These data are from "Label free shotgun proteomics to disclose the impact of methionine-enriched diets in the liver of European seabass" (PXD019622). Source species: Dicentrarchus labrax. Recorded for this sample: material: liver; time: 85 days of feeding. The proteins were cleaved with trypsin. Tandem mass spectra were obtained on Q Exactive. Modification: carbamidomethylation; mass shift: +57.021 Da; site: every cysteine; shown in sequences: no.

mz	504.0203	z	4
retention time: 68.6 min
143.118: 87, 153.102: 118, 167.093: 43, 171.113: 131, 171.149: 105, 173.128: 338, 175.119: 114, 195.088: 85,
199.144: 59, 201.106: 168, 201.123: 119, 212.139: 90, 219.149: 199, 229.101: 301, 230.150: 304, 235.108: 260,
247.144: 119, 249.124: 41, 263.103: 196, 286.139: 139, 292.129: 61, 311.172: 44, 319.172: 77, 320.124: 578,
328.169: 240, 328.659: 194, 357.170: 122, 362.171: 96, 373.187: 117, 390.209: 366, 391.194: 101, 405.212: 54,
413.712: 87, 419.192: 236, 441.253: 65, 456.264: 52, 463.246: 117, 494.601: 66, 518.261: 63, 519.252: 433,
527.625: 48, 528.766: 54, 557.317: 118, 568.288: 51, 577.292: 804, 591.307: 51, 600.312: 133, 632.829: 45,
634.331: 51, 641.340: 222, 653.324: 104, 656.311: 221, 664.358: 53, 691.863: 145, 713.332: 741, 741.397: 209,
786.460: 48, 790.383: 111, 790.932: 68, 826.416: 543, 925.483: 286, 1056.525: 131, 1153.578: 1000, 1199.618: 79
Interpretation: IGDFVVTKPMVLGHEASGR - very strong, 99%
PTMs: none; Theoretical neutral mass: 2012.0513 Da; Error: +0.4 ppm; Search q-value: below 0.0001; Measured neutral mass: 2012.052 Da; Residues whose order the peaks leave open: I1-G2, S17-G18
Peak assignments: a2 = 143.118, b2-H2O = 153.102, int. GH-CO = 167.093, b2 = 171.113, int. VV-CO = 171.149, y1 = 175.119, int. GH = 195.088, int. VV = 199.144, int. PM-CO = 201.106, int. TK-H2O = 212.139, int. FV-CO = 219.149, int. PM = 229.101, int. TK = 230.150, int. DF-CO = 235.108, int. FV = 247.144, int. DF = 263.103, b3 = 286.139, y3 = 319.172, int. GDF = 320.124, int. PMV = 328.169, y6++ = 328.659, y7++ = 357.170, int. DFV = 362.171, y4-NH3 = 373.187, y4 = 390.209, y8++ = 413.712, int. GDFV = 419.192, int. PMVL = 441.253, int. KPMV = 456.264, y9++ = 463.246, y14+++ = 494.601, y5 = 519.252, y15+++ = 527.625, y10++ = 528.766, y11-H2O++ = 568.288, y11++ = 577.292, y12-NH3++ = 632.829, y12++ = 641.340, y6 = 656.311, y13++ = 691.863, y7 = 713.332, y14++ = 741.397, y15++ = 790.932, y8 = 826.416, y9 = 925.483, y10 = 1056.525, y11 = 1153.578
Looks chimeric with: TVEFNVKPGGVVHTFTER (4+, m/z 505.02): b2 = 201.123, y3 = 405.212, y5 = 653.324, y6 = 790.383, y11 = 1199.618